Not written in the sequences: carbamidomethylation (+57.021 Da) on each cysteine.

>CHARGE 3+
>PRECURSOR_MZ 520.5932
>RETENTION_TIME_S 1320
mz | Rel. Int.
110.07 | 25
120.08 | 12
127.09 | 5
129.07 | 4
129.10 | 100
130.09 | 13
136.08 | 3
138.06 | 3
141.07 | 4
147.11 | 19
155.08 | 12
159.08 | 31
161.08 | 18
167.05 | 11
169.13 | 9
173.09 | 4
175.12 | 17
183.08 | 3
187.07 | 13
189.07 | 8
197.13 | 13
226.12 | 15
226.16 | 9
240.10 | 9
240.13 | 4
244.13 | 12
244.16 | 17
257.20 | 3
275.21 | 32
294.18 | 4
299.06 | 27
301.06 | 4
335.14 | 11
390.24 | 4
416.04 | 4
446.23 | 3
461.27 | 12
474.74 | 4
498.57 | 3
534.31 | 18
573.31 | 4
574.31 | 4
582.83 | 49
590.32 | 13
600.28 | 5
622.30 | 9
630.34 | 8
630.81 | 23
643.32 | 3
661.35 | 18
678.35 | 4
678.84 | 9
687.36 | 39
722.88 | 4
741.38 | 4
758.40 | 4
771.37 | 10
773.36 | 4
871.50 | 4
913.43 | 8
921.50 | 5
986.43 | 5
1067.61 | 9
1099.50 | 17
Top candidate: N(+0.98)AIDRAEQAEADKK
Match confidence: 50%
Close rivals: N(+0.98)ALDRAEQAEADKK, 50%
The I/L forms fit the peaks equally well.
Neutral mass: 1558.758 Da
What each peak is (best match): 129.10 -> y1-H2O, 130.09 -> y1-NH3, 147.11 -> y1, 159.08 -> a2, 187.07 -> b2, 257.20 -> y2-H2O, 275.21 -> y2, 390.24 -> y3, 461.27 -> y4, 573.31 -> y10^2+, 590.32 -> y5, 622.30 -> y11-NH3^2+, 630.81 -> y11^2+, 661.35 -> y6, 678.35 -> y12-H2O^2+, 678.84 -> y12-NH3^2+, 687.36 -> y12^2+, 722.88 -> y13^2+, 771.37 -> b7, 1099.50 -> b10

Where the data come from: Species of origin: Homo sapiens. The sample: material: saphenous vein tissue; clinical group: normal saphenous vein; extract: 4 M guanidine hydrochloride extract. Fragmentation | HCD.